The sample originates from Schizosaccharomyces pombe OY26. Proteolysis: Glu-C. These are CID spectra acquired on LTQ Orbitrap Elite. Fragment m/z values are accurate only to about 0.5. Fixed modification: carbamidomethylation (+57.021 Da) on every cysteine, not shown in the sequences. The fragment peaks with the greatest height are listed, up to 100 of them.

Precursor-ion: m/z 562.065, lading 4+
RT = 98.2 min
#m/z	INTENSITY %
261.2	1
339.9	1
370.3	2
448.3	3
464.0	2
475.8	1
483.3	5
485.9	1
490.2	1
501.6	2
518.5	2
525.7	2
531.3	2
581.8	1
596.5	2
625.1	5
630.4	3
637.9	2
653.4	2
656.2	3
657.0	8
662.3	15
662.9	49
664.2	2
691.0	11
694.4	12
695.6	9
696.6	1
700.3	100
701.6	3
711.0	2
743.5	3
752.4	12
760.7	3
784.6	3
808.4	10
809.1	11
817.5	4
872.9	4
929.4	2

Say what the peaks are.
531.3 (b4), 630.4 (y5), 694.4 (b18-H2O^3+ or b18-NH3^3+), 700.3 (b18^3+), 743.5 (y6), 784.6 (y14^2+), 808.4 (b14^2+)

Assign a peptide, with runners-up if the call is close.
  RTCIFSGKPNIDILKQIIE, almost certain, 99%

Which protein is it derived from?
Threonine synthase (thrc, Q42598), residues 488 to 506.